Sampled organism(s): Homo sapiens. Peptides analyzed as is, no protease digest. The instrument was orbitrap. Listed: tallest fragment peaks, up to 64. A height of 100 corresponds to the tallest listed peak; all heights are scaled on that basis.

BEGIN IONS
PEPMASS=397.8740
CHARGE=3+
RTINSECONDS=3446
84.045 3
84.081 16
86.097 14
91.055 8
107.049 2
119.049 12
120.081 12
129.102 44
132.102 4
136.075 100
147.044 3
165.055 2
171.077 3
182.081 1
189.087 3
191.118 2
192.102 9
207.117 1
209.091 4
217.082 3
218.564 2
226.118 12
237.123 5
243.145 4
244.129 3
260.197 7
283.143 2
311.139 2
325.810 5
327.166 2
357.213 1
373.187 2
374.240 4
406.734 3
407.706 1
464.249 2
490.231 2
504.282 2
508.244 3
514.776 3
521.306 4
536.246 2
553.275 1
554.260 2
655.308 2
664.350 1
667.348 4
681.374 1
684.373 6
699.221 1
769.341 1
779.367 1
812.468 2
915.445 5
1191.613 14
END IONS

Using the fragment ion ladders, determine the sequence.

With a charge of 3+, the precursor at m/z 397.8740 amounts to 1190.600 Da as a neutral molecule.

y-ion ladder, read starting at the C-terminus, from H2O plus a proton (19.018):
y1 132.102: +113.084 = L/I
y2 260.197: +128.095 = K
y3 374.240: +114.043 = N
y4 521.306: +147.066 = F
y5 684.373: +163.067 = Y
y6 812.468: +128.095 = K
Difference between MH+ and the last y ion: 379.14 = an open gap

These singly charged ions give only part of the sequence: (379.14 Da)KYFNKL. L = Leu or Ile.

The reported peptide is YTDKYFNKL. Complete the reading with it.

Gap 379.14 -> YTD (379.138)
The peptide's calculated mass is 1190.597 Da.

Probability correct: 0.99
Peak annotations: 84.081 immonium K-17 | 86.097 immonium L/I | 120.081 immonium F | 132.102 y1 | 136.075 immonium Y | 189.087 internal-TD-28 | 217.082 internal-TD | 237.123 a2 | 243.145 internal-NK | 244.129 internal-DK | 260.197 y2 | 283.143 internal-YF-28 | 311.139 internal-YF | 357.213 y3-17 | 374.240 y3 | 406.734 y6^2+ | 464.249 y7^2+ | 490.231 b4-18 | 504.282 y4-17 | 508.244 b4 | 514.776 y8^2+ | 521.306 y4 | 553.275 internal-KYFN | 554.260 internal-DKYF | 667.348 y5-17 | 684.373 y5 | 812.468 y6 | 1191.613 parent